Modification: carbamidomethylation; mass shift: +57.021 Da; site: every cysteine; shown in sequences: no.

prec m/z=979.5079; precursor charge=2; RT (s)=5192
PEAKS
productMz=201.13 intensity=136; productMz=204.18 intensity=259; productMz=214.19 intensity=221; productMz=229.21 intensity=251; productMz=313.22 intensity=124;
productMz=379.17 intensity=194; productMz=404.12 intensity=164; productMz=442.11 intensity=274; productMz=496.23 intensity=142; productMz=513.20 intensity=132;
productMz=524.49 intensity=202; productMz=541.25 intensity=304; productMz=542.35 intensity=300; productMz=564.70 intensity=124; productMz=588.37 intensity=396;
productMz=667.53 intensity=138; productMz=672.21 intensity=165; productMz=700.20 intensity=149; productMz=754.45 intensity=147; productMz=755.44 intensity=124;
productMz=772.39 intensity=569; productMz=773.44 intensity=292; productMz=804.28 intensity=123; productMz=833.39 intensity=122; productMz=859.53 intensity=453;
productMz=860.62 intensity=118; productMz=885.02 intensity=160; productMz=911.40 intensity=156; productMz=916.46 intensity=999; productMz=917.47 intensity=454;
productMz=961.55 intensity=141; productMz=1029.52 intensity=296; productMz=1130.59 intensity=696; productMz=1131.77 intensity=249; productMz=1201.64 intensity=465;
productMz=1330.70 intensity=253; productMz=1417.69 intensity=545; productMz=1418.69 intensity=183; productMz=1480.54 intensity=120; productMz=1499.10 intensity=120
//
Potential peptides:
1. DIVNVSEATLGSPSPSSLGK (99%)
Mods: none
Chemical formula: C83H140N22O32
Calculated monoisotopic mass: 1957.0004 Da
Error: +0.4 ppm
Matched intensity: 74%
Cleavages seen: 13 of 19
Measured neutral mass: 1957.001 Da
Fragment assignments: 204.18 = y2+, 404.12 = y4+, 588.37 = y6+, 772.39 = y8+, 859.53 = y9+, 916.46 = y10+, 1029.52 = y11+, 1130.59 = y12+, 1201.64 = y13+, 1330.70 = y14+, 1417.69 = y15+, 229.21 = b2+, 442.11 = b4+, 541.25 = b5+, 754.45 = y8-H2O+, 911.40 = b9-H2O+, 201.13 = a2+, 513.20 = a5+, 773.44 = y8+ M+1, 860.62 = y9+ M+1, 917.47 = y10+ M+1, 1131.77 = y12+ M+1, 1418.69 = y15+ M+1

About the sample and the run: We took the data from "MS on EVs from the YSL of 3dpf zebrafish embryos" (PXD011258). The sample is from Danio rerio. Recorded for this sample: material: extracellular vesicles. The protease used was trypsin. Data were collected with HCD fragmentation on LTQ Orbitrap. Low-resolution MS/MS; allow 0.5 m/z on fragment masses.